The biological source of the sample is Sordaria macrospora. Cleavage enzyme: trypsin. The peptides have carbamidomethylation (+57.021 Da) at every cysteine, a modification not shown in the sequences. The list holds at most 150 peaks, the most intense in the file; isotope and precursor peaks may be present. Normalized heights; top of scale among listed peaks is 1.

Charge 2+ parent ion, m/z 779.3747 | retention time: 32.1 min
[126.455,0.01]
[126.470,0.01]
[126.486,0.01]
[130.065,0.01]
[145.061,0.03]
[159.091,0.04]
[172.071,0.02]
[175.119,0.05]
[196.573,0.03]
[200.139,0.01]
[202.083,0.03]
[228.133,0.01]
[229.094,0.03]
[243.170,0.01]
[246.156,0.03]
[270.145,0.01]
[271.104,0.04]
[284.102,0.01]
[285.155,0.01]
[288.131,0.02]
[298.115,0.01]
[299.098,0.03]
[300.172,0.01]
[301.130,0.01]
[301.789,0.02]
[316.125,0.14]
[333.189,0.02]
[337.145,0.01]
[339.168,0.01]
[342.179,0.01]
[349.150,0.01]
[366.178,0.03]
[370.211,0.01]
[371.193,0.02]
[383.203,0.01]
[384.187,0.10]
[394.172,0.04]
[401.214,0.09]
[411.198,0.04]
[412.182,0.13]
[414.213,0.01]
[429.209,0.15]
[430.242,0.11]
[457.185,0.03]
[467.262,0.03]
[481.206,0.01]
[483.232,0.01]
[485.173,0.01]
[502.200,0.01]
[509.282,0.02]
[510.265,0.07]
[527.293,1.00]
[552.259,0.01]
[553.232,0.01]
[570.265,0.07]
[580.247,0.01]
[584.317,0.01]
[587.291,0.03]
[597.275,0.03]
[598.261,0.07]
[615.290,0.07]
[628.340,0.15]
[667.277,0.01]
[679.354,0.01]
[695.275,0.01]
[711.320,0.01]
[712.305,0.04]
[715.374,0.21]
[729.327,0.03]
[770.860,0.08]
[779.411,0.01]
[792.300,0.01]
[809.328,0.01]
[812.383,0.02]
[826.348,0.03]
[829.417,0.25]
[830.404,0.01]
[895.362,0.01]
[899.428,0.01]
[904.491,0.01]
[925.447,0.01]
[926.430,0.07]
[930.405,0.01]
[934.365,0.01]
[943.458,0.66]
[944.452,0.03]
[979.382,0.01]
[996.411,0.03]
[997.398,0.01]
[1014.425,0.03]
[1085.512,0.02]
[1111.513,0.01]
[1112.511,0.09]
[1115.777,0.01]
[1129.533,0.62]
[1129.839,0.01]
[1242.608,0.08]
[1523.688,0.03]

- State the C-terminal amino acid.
  Arginine, i.e. R.

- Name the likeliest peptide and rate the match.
  SGGNLWNNSTPPSAR
ID confidence: 0.99

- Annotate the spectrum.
  y5 527.29, y9 943.46, y10 1129.53, y8 829.42, y7 715.37, y6 628.34, b5 429.21, b4 316.13, b5-NH3 412.18, y4 430.24, y10-NH3 1112.51, a5 401.21, precursor-NH3++ 770.86, b6 615.29, y9-NH3 926.43, y5-NH3 510.27, b6-NH3 598.26, y1 175.12, b5-H2O 411.20, imm W 159.09, b7-NH3 712.31, internal NN 229.09, b8-NH3 826.35, b2 145.06, b10-NH3 1014.43, y2 246.16, b6-H2O 597.28, a6 587.29, b4-NH3 299.10, b7 729.33, b3 202.08, y8-NH3 812.38, internal GN 172.07, y5-H2O 509.28, y3 333.19, a4 288.13, y9-H2O 925.45, b4-H2O 298.12, internal LW 300.17, internal NL-CO 200.14, b7-H2O 711.32, internal NLW 414.21, b9 930.41, internal NL 228.13, internal GNL 285.16, internal GGNL 342.18, internal WN 301.13

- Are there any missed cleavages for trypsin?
  None were missed.

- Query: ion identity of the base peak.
  The peak at m/z 527.293 comes from y5, that is, the last 5 residues (PPSAR), charge 1+.